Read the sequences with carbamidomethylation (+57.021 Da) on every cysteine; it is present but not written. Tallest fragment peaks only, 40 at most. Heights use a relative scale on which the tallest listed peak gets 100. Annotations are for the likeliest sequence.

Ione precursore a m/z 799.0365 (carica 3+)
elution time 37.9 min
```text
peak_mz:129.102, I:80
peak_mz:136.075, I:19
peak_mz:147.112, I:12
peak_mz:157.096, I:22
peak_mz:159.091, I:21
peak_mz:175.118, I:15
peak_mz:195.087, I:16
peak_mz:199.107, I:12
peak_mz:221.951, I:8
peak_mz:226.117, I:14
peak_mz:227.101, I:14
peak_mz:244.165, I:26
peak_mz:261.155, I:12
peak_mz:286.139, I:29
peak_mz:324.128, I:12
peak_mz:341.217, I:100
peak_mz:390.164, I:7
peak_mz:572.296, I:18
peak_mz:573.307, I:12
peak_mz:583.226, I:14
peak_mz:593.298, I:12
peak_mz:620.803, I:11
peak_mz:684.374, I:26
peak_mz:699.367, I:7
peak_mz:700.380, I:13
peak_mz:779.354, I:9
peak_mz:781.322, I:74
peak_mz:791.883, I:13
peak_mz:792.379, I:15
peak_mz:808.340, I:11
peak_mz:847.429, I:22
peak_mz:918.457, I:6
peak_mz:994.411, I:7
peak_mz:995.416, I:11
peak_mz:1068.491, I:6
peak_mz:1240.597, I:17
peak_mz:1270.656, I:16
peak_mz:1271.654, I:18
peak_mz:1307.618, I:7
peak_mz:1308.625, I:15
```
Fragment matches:
mz,ion
175.118,y1 +R
593.298,y5
779.354,y7 +GE
1240.597,y11
620.803,y11++
791.883,y15++
792.379,y15++ iso1
Top candidate: M[+15.9949]GPQGSAPAPSSAPLNHGEPSSFR
Reliability: 0.60
Competing matches: none found

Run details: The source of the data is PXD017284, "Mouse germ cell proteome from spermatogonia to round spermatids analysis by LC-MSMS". Derived from Mus musculus. The sample: material: male germ cells; fraction: fraction 3. The digesting enzyme was trypsin. Instrument: Q Exactive HF; fragmentation: HCD.